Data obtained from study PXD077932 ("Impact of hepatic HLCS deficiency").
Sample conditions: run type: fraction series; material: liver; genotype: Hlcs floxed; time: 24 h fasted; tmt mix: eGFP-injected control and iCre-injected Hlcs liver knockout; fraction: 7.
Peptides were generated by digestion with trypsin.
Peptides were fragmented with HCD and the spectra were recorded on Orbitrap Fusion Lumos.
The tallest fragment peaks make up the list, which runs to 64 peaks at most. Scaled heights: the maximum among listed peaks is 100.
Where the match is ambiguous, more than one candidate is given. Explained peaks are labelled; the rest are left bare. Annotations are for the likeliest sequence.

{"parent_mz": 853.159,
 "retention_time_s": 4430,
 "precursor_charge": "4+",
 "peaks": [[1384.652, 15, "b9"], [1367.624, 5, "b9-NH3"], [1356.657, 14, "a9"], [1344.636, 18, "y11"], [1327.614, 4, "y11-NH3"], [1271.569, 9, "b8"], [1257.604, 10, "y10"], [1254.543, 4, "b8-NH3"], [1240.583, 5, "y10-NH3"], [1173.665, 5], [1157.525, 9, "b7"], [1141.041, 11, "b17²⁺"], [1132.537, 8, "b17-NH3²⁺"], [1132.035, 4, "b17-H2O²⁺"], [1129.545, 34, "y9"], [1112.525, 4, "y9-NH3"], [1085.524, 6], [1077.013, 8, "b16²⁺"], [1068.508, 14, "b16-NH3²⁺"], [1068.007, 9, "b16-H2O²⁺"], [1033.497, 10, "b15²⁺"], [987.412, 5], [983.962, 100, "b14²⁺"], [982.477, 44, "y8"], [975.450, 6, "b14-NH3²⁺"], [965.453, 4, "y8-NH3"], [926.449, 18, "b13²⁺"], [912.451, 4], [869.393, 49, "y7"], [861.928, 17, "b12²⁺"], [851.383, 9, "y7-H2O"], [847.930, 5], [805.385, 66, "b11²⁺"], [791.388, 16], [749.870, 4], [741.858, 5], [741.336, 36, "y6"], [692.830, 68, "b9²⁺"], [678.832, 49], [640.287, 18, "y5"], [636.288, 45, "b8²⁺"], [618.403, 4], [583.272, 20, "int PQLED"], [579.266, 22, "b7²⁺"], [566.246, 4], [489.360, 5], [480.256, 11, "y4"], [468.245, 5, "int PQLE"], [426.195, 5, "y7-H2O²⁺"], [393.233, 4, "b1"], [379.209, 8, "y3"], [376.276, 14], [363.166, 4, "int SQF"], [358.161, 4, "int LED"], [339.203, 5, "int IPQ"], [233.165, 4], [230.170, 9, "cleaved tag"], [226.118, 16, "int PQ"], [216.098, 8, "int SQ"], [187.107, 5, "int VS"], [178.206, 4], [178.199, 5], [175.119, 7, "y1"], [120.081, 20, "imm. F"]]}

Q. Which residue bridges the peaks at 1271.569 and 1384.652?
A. Gap: 113.083 | Match: leucine or isoleucine (L/I) | Residue mass: 113.084

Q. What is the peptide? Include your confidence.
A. [+229.1629]-YC[+57.0215]GFREDNIPQLEDVSQFLQTC[+57.0215]TGFR
Certainty: very high
Close rivals: none in contention

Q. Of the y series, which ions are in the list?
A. y1, y3, y4, y5, y6, y7, y8, y9, y10 and y11.

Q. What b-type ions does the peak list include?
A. b1, b7, b8, b9, b11, b12, b13, b14, b15, b16 and b17.